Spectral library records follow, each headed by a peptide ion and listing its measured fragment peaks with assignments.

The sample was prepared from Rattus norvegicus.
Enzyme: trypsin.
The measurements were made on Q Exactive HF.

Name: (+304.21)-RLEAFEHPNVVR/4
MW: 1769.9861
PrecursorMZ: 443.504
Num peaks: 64
110.071 100 imm(H)
112.087 2 imm(R-NH3)
115.086 3
120.081 10 imm(F)
158.092 3 y1-NH3+
167.081 3
175.119 16 y1+
184.108 3 internal PN-CO
212.103 11 internal PN
214.119 2 internal NV
257.161 3 y2-NH3+
274.187 7 y2+
305.214 4 cleaved tag
311.171 7 internal PNV
323.225 5
372.747 6
373.256 15 y3+
383.240 2
440.282 2
451.320 4
453.245 3
460.776 3
470.272 10 y4-NH3+
487.298 46 y4+
498.266 6
567.324 11 y5-NH3+
584.351 79 y5+
612.348 3
616.360 3
637.349 2
686.416 3 b3-NH3+
697.438 3
703.442 6 b3+
721.410 6 y6+
736.425 3
757.452 3 b4-NH3+
761.413 3
772.484 15
774.479 8 b4+
857.573 6
862.459 5
865.470 2
866.472 4
889.454 3
890.453 9
892.463 3
893.465 4
893.552 15 a5+
894.468 7
904.521 2 b5-NH3+
921.460 2
921.547 20 b5+
999.517 2
1002.528 8
1022.595 48 a6+
1027.513 6
1030.522 6
1050.590 86 b6+
1159.654 17 a7+
1187.648 19 b7+
1398.742 4 b9+
1610.858 3
1613.866 3
1770.993 7 p+
Match confidence: confident

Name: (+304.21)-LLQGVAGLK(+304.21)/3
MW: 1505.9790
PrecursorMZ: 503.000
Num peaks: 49
110.071 2
120.081 2
143.118 6 internal VA-CO
149.045 2
157.097 2 internal GV
158.092 2 internal QG-CO
171.113 2 internal VA
175.119 3
186.087 2 internal QG
228.134 1 internal GVA
230.170 3
233.180 1
242.150 2 internal LQ
281.051 2
299.061 2
305.214 5 cleaved tag
328.198 1
348.256 2
388.288 2
390.303 5 a1+
415.036 1
417.295 1
418.298 27 b1+
450.317 2
451.319 49 y1+
485.283 1
486.267 2
531.382 34 b2+
548.409 5
564.404 13 y2+
620.422 1
621.425 33 y3+
631.446 3 a3+
659.441 29 b3+
672.474 1
688.467 1 a4+
692.355 2
692.462 27 y4+
699.435 4 b4-NH3+
715.460 3
716.462 100 b4+
770.509 1
787.536 6 a5+
798.504 1 b5-NH3+
815.530 11 b5+
848.552 2 y6+
874.458 1
886.567 3 b6+
943.589 8 b7+
Match confidence: confident

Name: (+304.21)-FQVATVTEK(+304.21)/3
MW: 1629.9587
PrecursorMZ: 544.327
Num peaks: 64
120.081 2 imm(F)
136.076 2
140.071 1
155.081 6 internal AT-H2O
155.118 2
173.092 4 internal AT
173.128 14 internal TV-CO
183.113 4 internal TV-H2O
185.092 1
201.123 7 internal TV
203.103 7 internal TE-CO
226.155 4
230.170 5
231.097 4 internal TE
232.177 2
233.180 3
254.150 9 internal VAT-H2O
272.160 1 internal VAT
284.160 3 internal TVT-H2O
301.677 2
302.171 2 internal TVT
305.214 8 cleaved tag
317.698 2
332.203 1 y3-H2O++
388.288 3
424.288 3 a1+
450.317 2
451.320 56 y1+
469.309 14
552.346 9 a2+
562.352 12 y2-H2O+
579.334 4
580.337 100
580.341 22 b2+
634.388 1
637.385 1
651.415 10 a3+
662.383 3 b3-NH3+
663.399 4 y3-H2O+
678.407 2
679.409 80 b3+
681.410 75 y3+
691.395 2
722.453 3 a4+
749.446 2
750.447 46 b4+
762.468 2 y4-H2O+
780.479 12 y4+
805.490 2
807.463 6
816.457 1
823.498 3 a5+
832.481 2
833.484 55 b5-H2O+
851.494 29 b5+
863.513 2 y5-H2O+
881.526 9 y5+
903.557 42
932.552 3 b6-H2O+
934.551 2 y6-H2O+
950.561 1 b6+
952.563 2 y6+
1015.588 1
1033.599 1 b7-H2O+
Match confidence: confident

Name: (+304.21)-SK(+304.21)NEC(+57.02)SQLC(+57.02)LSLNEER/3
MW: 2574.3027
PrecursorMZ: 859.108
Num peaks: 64
175.119 8 y1+
230.170 4
233.180 3
304.161 7 y2+
305.214 2 cleaved tag
392.246 2 b1+
530.220 2 y4-NH3+
547.247 3 y4+
660.331 3 y5+
747.363 9 y6+
844.943 1
907.497 1
910.508 2
938.591 2 b3+
1020.477 14 y8+
1039.636 1 a4+
1067.633 4 b4+
1133.561 9 y9+
1199.668 2 a5+
1227.664 5 b5+
1244.595 1 y10-NH3+
1261.621 4 y10+
1281.615 2
1285.624 2
1314.697 4 b6+
1331.722 2
1348.652 7 y11+
1395.703 2
1398.720 1
1414.760 5 a7+
1424.742 2 b7-H2O+
1442.755 14 b7+
1508.682 7 y12+
1527.844 2 a8+
1555.837 8 b8+
1624.861 3
1637.725 2 y13+
1715.872 7 b9+
1751.768 3 y14+
1828.953 3 b10+
1897.972 3 b11-H2O+
1915.986 4 b11+
2184.072 3 y15+
2236.011 2
2244.038 2
2254.033 8
2261.059 7
2271.110 6
2343.135 3
2345.144 6
2372.151 2
2379.130 2
2384.148 5
2389.165 1
2397.150 14
2400.160 18
2415.172 75
2418.182 76
2426.154 2
2442.165 3
2445.174 7
2530.303 2
2557.285 14
2575.308 100 p+
Match confidence: confident

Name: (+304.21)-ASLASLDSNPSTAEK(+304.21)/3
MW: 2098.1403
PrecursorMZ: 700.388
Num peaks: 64
110.071 3
139.087 4
145.097 3 internal TA-CO
157.097 11 internal PS-CO
167.081 9 internal PS-H2O
173.092 4 internal TA
173.128 9 internal SL-CO
185.092 10 internal PS
201.123 10 internal SL
202.082 4 internal SN
203.066 3 internal DS
229.118 6 internal LD
230.170 8
233.180 5
250.119 8
265.082 4
268.129 13 internal PST-H2O
286.140 4 internal PST
298.140 3 internal SLD-H2O
299.099 3
305.214 11 cleaved tag
316.150 15 internal SLD
348.256 4 a1+
376.251 17 b1+
387.187 3 internal ASLD
388.289 8
451.320 63 y1+
463.283 22 b2+
548.373 7 a3+
558.357 9 b3-H2O+
562.352 11 y2-H2O+
576.367 53 b3+
580.362 69 y2+
619.410 4 a4+
647.405 90 b4+
651.400 58 y3+
706.442 6 a5+
716.427 69 b5-H2O+
734.437 100 b5+
752.447 48 y4+
801.516 6
803.460 10
819.526 4 a6+
821.469 7 y5-H2O+
829.510 21 b6-H2O+
839.479 34 y5+
847.520 19 b6+
849.464 7
900.514 7
918.522 10 y6-H2O+
936.532 80 y6+
944.537 5 b7-H2O+
962.548 47 b7+
1031.568 18 b8-H2O+
1049.580 27 b8+
1066.607 6
1100.591 4
1118.606 5
1128.589 3
1135.625 8 a9+
1145.612 7 b9-H2O+
1146.603 8 b9-NH3+
1163.622 40 b9+
1395.708 5
Match confidence: confident